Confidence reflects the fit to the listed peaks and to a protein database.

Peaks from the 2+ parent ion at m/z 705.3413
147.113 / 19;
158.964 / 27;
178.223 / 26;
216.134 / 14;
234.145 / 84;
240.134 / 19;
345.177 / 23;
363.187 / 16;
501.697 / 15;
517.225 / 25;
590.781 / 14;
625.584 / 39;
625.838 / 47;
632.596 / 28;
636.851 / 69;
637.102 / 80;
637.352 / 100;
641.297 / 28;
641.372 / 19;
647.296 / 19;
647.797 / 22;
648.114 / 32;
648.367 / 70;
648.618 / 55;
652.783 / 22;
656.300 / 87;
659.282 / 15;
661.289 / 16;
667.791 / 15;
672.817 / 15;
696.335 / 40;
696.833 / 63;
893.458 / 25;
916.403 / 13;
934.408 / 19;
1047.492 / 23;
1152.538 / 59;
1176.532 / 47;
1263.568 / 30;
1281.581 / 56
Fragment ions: y1 +K (147.113), y2 +S (234.145), y3 +E (363.187), y8 (893.458), y11 +GSD (1152.538), y12 +E (1281.581), y12^2+ (641.297), b5 (517.225), b9 (934.408), b10 +I (1047.492), b11 +E (1176.532), b12 +S (1263.568), y2-H2O (216.134), y3-H2O (345.177), b2-H2O (240.134), b9-H2O (916.403), parent-H2O^2+ (696.335), parent-NH3^2+ (696.833)
Call: KEGSDQTTSIESK - 99%
Molecular formula: C56H96N16O26
Calculated monoisotopic mass: 1408.6682 Da
Precursor error: -0.1 ppm
Explained intensity: 42%
Bond coverage: 7 of 12
Order taken from the database: G3-D5, Q6-S9

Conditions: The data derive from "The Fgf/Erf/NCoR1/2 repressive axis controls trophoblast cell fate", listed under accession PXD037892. The material is from Mus musculus. The study asks how Fgf/Erk signalling inhibition in mouse trophoblast stem cells turns the repressor Erf into a partner of the NCoR1/2 co-repressor complex to drive differentiation. Flag-tagged Erf or Tbl1x was pulled down from nuclear extracts of PD0325901-treated cells and interactors were identified by mass spectrometry. These two runs are Tbl1x-3xFlag pull-downs after PD treatment. Sample details: strain: TSGFP trophoblast stem cell line; material: trophoblast stem cells; genotype: Tbl1x-3xFlag overexpression; treatment: PD0325901; dose: 3 µM; extract: anti-FLAG co-immunoprecipitation of nuclear extract, on-bead digest; method: Orbitrap Fusion Lumos. For digestion, trypsin was used. Fragmentation type: HCD.